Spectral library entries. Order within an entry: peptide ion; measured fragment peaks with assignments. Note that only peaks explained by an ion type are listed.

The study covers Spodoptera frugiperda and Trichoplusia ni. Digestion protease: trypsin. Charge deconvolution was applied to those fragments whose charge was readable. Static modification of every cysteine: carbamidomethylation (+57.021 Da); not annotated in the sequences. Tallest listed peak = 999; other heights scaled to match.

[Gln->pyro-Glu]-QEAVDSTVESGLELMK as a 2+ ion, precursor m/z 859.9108
143.118 94 int AV-CO
147.113 193 y1
171.113 86 int AV
241.081 75 b2
278.153 262 y2
284.123 162 a3
286.139 303 int AVD
312.118 496 b3
383.194 670 a4
391.237 251 y3
411.188 543 b4
498.222 56 a5
502.270 71 y4-H2O
520.279 225 y4
526.216 607 b5
613.251 64 b6
690.385 240 y6
696.282 56 b7-H2O
777.422 692 y7
795.357 62 b8-H2O
888.453 61 y8-H2O
906.462 999 y8
1005.530 583 y9
1106.576 502 y10
1193.619 593 y11
1290.627 153 y12-H2O
1308.643 886 y12
Confidence: very high, 99%